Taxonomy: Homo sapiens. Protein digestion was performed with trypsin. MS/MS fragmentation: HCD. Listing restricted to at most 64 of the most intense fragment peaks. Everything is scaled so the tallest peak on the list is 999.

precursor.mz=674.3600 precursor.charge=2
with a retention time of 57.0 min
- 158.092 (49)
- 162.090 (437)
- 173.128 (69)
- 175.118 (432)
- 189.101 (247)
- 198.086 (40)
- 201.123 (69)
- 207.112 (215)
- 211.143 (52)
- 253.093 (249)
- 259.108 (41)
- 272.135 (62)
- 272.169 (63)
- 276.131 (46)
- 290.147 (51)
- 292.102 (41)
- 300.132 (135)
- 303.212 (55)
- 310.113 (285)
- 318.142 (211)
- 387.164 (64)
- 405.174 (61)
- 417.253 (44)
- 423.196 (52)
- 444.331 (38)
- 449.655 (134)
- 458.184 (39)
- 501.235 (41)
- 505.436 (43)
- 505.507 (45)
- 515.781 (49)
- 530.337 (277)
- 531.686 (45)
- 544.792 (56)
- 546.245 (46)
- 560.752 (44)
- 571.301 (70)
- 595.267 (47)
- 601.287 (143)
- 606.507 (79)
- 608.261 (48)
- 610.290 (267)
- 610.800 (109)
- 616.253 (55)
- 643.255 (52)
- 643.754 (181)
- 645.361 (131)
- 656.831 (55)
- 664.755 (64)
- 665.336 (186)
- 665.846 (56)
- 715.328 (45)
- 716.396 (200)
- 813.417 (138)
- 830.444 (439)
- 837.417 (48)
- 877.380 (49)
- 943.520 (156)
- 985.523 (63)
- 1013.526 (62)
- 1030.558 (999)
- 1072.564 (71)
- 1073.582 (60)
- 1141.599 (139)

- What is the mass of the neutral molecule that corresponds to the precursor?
  Take the m/z, subtract 1.00728, multiply what remains by 2, and you get 1346.705 Da.

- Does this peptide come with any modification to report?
  Affirmative: acetylation on the N-terminus.

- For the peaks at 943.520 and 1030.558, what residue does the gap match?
  The step is 87.038; serine (S) has residue mass 87.032 and matches it.

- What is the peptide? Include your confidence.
  (ac)-FQSLNADINKR
Estimated confidence: 90%

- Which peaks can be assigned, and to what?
  y1-NH3 at 158.092, a1 at 162.090, int(SL-CO) at 173.128, y1 at 175.118, int(SL) at 201.123, a2 at 290.147, b2-H2O at 300.132, y2 at 303.212, b2 at 318.142, b3-H2O at 387.164, b3 at 405.174, y3 at 417.253, b4-NH3 at 501.235, y9^2 at 515.781, y4 at 530.337, y10-NH3^2 at 571.301, y5 at 645.361, y6 at 716.396, y7-NH3 at 813.417, y7 at 830.444, y8 at 943.520, y9-NH3 at 1013.526, y9 at 1030.558

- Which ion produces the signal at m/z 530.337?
  The signal at m/z 530.337 corresponds to y4, namely the last 4 residues (INKR), charge 1+.